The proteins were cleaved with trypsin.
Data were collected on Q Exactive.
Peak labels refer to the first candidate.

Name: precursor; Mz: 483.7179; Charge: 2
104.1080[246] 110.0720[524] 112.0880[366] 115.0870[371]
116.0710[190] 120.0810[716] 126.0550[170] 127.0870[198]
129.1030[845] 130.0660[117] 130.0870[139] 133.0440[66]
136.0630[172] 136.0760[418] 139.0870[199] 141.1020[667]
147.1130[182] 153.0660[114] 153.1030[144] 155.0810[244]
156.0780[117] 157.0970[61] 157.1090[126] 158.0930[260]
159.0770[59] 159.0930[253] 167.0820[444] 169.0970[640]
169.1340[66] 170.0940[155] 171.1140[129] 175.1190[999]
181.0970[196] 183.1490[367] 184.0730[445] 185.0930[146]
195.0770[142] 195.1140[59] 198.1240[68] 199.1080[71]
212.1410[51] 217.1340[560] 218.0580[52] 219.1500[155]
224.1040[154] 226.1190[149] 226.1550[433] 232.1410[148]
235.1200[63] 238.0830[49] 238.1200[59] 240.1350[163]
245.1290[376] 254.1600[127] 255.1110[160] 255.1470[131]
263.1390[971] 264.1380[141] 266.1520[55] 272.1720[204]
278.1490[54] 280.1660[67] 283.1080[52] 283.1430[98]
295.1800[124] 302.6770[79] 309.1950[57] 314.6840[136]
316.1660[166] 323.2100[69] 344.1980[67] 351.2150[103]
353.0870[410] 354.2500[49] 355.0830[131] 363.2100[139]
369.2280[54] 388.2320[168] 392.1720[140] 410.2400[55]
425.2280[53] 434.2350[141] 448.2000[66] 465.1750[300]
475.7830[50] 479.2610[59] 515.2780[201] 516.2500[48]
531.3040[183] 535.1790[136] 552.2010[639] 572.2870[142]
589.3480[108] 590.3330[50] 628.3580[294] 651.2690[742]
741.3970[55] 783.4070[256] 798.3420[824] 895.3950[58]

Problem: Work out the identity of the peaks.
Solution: y1 +R = 175.1190, y3 +GC[Carbamidomethyl] = 392.1720, y4 +C[Carbamidomethyl] = 552.2010, y5 +V = 651.2690, y6 +F = 798.3420, y7 +P = 895.3950, y7++ = 448.2000, b2 +AP = 169.0970, b3 +F = 316.1660, y1-H2O = 157.1090, y1-NH3 = 158.0930, y4-NH3 = 535.1790, a2 = 141.1020, int PFV = 344.1980, immonium R-NH3 = 112.0880, immonium F = 120.0810, immonium C(cam) = 133.0440

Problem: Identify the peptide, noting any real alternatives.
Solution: APFVC[Carbamidomethyl]GC[Carbamidomethyl]R
Confidence: 0.99

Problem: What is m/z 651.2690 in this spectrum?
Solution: The annotation at m/z 651.2690 is y5, which stands for the last 5 residues (VCGCR), charge 1+.

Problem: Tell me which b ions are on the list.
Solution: b2 and b3.